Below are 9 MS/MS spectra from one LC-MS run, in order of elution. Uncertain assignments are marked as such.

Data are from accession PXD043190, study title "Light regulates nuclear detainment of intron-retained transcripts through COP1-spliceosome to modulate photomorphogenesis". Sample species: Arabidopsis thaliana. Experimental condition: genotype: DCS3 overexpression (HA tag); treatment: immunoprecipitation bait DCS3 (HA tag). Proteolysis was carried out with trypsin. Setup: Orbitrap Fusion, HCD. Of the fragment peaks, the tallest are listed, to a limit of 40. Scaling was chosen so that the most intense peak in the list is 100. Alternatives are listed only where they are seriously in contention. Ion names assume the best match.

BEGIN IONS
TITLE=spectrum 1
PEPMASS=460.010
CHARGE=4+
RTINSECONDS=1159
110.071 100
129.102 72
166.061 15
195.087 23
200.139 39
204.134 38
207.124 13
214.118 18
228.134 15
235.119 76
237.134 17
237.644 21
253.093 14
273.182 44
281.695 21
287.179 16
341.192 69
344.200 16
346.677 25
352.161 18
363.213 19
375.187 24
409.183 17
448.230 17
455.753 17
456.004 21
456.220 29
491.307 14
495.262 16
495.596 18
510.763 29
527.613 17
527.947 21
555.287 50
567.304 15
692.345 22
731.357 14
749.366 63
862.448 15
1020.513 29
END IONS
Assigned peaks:
mz,ion
110.071,imm(H)
129.102,b2²⁺
195.087,int. GH
200.139,int. NI-CO
204.134,y2
207.124,int. PH-CO
214.118,int. VN
228.134,int. NI
235.119,int. PH
237.134,int. HV
237.644,b4-NH3²⁺
253.093,int. DH
287.179,b5-NH3²⁺
341.192,y3
344.200,b6-NH3²⁺
346.677,y6²⁺
352.161,int. HVD
363.213,int. KPH
375.187,y7²⁺
409.183,int. GHVD
448.230,int. PHVN
455.753,prec-NH3⁴⁺
456.004,prec-NH3⁴⁺ isotope
456.220,y4
491.307,b4
495.262,y14³⁺
495.596,y14³⁺ isotope
510.763,y10²⁺
527.613,y15³⁺
527.947,y15³⁺ isotope
555.287,y5
567.304,y11²⁺
692.345,y6
731.357,y7-H2O
749.366,y7
862.448,y8
1020.513,y10
Suggested sequence: KKPHVNIGTIGHVDHGK
P(correct): 0.99
Other contenders: none found
Molecular formula: C81H133N27O22
Matched intensity: 93%
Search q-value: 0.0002
Residues whose order the peaks leave open: V5-N6, G8-T9, G16-K17

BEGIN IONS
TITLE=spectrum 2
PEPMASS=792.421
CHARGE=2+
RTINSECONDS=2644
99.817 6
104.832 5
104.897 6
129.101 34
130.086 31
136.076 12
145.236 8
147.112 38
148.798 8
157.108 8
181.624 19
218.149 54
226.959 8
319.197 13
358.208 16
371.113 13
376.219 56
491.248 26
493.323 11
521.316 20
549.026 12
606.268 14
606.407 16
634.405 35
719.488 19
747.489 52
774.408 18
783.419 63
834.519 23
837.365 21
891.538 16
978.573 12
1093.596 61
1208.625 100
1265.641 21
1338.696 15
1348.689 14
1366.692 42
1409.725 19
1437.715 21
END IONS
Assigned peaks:
mz,ion
129.101,y1-H2O
130.086,y1-NH3
147.112,y1
218.149,y2
319.197,y3
358.208,y4-H2O
376.219,y4
491.248,y5
493.323,a5
521.316,b5
606.268,y6
606.407,a6
634.405,b6
719.488,a7
747.489,b7
783.419,prec-H2O²⁺
834.519,b8
837.365,y9
891.538,b9
978.573,b10
1093.596,b11
1208.625,b12
1265.641,b13
1338.696,a14
1348.689,b14-H2O
1366.692,b14
1409.725,y15-H2O
1437.715,b15
Suggested sequence: RGPPLIISGSDDGTAK
P(correct): 0.99
Other contenders: none found
Molecular formula: C67H114N20O24
Matched intensity: 87%
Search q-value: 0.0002
Residues whose order the peaks leave open: R1-L5

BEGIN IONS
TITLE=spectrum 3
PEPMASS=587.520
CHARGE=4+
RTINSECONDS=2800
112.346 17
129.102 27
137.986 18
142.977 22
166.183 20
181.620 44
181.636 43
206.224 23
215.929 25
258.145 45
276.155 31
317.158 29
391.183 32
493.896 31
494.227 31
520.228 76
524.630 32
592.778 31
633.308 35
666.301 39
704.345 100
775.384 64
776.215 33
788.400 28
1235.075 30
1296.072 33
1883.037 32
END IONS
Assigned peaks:
mz,ion
129.102,y1-H2O
258.145,y2-H2O
276.155,y2
317.158,y5²⁺
391.183,y3
520.228,y4
592.778,b9²⁺
633.308,y5
666.301,b5
704.345,y6
775.384,y7
Suggested sequence: VHYHEFNKEEQMAALEDEK
P(correct): 0.90
Other contenders: none found
Molecular formula: C102H151N27O35S
Matched intensity: 52%
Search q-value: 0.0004
Residues whose order the peaks leave open: V1-E5, F6-E9, E10-M12, E18-K19

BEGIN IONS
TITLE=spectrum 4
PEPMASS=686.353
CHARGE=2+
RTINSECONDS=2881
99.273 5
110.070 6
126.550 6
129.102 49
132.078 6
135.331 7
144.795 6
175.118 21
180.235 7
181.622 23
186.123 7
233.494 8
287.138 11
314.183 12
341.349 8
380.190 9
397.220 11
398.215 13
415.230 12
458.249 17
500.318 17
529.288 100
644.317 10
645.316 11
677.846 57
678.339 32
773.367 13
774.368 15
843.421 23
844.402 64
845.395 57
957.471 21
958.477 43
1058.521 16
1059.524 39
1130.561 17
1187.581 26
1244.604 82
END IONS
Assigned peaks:
mz,ion
175.118,y1
186.123,b2
314.183,b4
397.220,b5-H2O
415.230,b5
458.249,y3
529.288,y4
644.317,y5
677.846,prec-NH3²⁺
773.367,y6
843.421,b9
844.402,y7
957.471,y8
1058.521,y9
Suggested sequence: KGGATLAEDAPWR
P(correct): 0.99
Other contenders: none found
Molecular formula: C60H94N18O19
Matched intensity: 43%
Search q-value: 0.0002
Residues whose order the peaks leave open: K1-G2, G3-A4, P11-W12

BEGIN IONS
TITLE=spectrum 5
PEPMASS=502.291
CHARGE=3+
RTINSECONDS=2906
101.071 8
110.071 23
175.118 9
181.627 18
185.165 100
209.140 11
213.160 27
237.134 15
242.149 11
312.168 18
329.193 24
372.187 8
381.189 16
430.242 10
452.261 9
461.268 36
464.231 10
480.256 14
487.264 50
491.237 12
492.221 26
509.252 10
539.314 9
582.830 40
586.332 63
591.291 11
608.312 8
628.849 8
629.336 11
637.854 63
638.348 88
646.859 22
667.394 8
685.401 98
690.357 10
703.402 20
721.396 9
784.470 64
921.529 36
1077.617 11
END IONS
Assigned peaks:
mz,ion
101.071,imm(Q)
110.071,imm(H)
175.118,y1
185.165,a2
209.140,int. VH-CO
213.160,b2
237.134,int. VH
242.149,int. LQ
312.168,y3-NH3
329.193,y3
372.187,int. QSGV
381.189,int. SGVH
430.242,y4
452.261,y9-H2O²⁺
461.268,y9²⁺
487.264,y5
539.314,y11²⁺
582.830,y12²⁺
586.332,y6
628.849,b13-NH3²⁺
637.854,y13-H2O²⁺
638.348,y13-NH3²⁺
646.859,y13²⁺
667.394,y7-H2O
685.401,y7
703.402,y14²⁺
721.396,b7
784.470,y8
921.529,y9
1077.617,y11
Suggested sequence: VLQSGVHVVVGTPGR
P(correct): 0.99
Other contenders: none found
Molecular formula: C66H113N21O19
Matched intensity: 88%
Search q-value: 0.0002
Residues whose order the peaks leave open: G5-V6, P13-G14

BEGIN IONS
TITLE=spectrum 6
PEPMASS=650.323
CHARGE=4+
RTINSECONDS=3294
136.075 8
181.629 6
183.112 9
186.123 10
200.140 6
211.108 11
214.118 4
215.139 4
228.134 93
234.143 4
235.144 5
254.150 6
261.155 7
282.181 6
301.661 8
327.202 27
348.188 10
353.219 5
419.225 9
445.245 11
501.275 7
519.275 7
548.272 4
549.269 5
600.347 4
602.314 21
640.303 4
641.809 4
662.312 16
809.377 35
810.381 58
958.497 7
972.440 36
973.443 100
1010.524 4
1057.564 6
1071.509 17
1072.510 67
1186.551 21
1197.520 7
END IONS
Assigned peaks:
mz,ion
234.143,y2
254.150,b3-H2O
301.661,y6²⁺
353.219,b4-H2O
602.314,y6
1010.524,b13
1072.510,y14
Suggested sequence: LASVPSGGGGGVAVASATSGGGGGGGAPAAESK
P(correct): 0.60
Other contenders: none found

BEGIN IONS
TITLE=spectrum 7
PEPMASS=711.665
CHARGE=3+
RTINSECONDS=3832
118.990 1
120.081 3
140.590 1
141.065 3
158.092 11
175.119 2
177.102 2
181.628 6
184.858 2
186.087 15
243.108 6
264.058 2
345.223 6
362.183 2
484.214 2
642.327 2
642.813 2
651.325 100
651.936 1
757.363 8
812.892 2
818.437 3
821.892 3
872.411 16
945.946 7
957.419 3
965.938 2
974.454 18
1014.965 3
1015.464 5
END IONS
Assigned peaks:
mz,ion
120.081,imm(F)
158.092,a2
175.119,y1
186.087,b2
243.108,b3
345.223,y3
484.214,int. DPRD
642.327,y12-H2O²⁺
642.813,y12-NH3²⁺
651.325,y12²⁺
757.363,y14²⁺
818.437,y8
821.892,y15²⁺
872.411,y16²⁺
945.946,y17²⁺
965.938,y18-NH3²⁺
974.454,y18²⁺
Suggested sequence: NAGFTEPDPRDDLSGTDVAR
P(correct): 0.90
Other contenders: none found
Molecular formula: C88H137N27O35
Matched intensity: 87%
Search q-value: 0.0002
Residues whose order the peaks leave open: N1-A2, P7-D8, P9-D12, L13-D17, V18-A19

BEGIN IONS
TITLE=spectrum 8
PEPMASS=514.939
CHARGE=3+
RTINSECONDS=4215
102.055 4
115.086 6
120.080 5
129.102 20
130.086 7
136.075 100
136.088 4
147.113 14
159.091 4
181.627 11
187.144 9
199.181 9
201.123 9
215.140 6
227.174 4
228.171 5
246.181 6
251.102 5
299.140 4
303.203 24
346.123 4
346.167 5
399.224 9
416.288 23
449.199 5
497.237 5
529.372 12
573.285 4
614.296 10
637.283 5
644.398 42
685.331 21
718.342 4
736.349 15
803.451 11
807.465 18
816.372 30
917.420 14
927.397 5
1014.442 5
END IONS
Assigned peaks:
mz,ion
102.055,imm(E)
129.102,y1-H2O
130.086,y1-NH3
136.075,imm(Y)
147.113,y1
199.181,int. IL-CO
227.174,int. IL
228.171,b2
246.181,y2
303.203,y3
346.123,int. ESE
399.224,int. DILG
416.288,y4
529.372,y5
573.285,b5
644.398,y6
718.342,b6-H2O
736.349,b6
807.465,y7
1014.442,b8
Suggested sequence: VKESEYYDILGVK
P(correct): 0.99
Other contenders: none found
Molecular formula: C71H111N15O23
Matched intensity: 66%
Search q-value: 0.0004
Residues whose order the peaks leave open: V1-K2, E3-E5

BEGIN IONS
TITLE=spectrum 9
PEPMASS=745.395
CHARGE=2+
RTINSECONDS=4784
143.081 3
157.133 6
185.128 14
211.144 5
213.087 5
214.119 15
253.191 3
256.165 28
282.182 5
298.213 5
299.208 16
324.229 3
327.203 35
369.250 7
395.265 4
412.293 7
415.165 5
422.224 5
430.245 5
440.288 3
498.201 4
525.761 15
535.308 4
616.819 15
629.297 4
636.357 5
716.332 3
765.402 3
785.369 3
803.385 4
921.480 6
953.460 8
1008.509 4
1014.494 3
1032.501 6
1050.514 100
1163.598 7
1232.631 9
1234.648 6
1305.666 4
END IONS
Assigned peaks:
mz,ion
143.081,int. AA
157.133,a2
185.128,b2
211.144,int. LP
214.119,int. AAA
256.165,b3
282.182,int. ALP
299.208,a4
327.203,b4
412.293,a5
415.165,int. PGME
422.224,y4
440.288,b5
525.761,y10²⁺
535.308,y5
629.297,int. PGMETL
636.357,y6
765.402,y7
953.460,y9
1032.501,y10-H2O
1050.514,y10
1163.598,y11
1305.666,y13
Suggested sequence: IAAALPGMETLSSTK
P(correct): 0.90
Other contenders: none found
Molecular formula: C64H112N16O22S
Matched intensity: 77%
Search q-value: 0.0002
Residues whose order the peaks leave open: I1-A2, G7-M8, S12-K15